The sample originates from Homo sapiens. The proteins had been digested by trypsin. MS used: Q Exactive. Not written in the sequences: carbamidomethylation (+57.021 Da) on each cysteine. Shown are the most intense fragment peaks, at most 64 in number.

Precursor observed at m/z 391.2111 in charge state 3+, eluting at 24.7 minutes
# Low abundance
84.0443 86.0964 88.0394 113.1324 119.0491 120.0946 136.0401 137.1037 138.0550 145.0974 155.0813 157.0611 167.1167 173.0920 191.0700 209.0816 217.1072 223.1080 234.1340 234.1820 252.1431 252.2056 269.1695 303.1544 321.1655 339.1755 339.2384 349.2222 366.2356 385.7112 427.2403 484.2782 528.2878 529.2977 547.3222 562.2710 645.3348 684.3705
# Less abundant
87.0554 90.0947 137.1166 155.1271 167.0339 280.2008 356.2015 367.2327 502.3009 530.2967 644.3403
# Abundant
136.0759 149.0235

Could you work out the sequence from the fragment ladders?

Precursor m/z 391.2111, charge 3+, neutral mass 1170.611 Da.

y ladder as read from the C-terminus, with water plus a proton (19.018) as the base:
y1 155.1271: +136.1093 = K(+8.01)
y2 269.1695: +114.0424 = N
y3 356.2015: +87.0320 = S
y4 427.2403: +71.0388 = A
y5 528.2878: +101.0475 = T
From the last y ion up to MH+: 643.33 = an open gap

Starting from a proton (1.007), the b series reads from the N-terminus:
b(n) 280.2008: +279.1935 = an open gap
b(n) 367.2327: +87.0319 = S
b(n) 530.2967: +163.0640 = Y
b(n) 644.3403: +114.0436 = N

These steps get as far as [279.1935 Da]SYNTASNK(+8.01), leaving the gaps open.

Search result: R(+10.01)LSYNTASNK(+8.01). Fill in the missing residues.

279.1935: R(+10.01)L, 279.193 by calculation
The whole peptide comes to 1170.611 Da, against 1170.611 measured.

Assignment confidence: 99%
Marked peaks:
* 86.0964 = L/I immonium
* 87.0554 = N immonium
* 136.0759 = Y immonium
* 137.1166 = y1-H2O
* 155.1271 = y1
* 252.1431 = y2-NH3
* 252.2056 = a2
* 269.1695 = y2
* 280.2008 = b2
* 339.1755 = y3-NH3
* 339.2384 = a3
* 349.2222 = b3-H2O
* 356.2015 = y3
* 367.2327 = b3
* 427.2403 = y4
* 502.3009 = a4
* 528.2878 = y5
* 530.2967 = b4
* 644.3403 = b5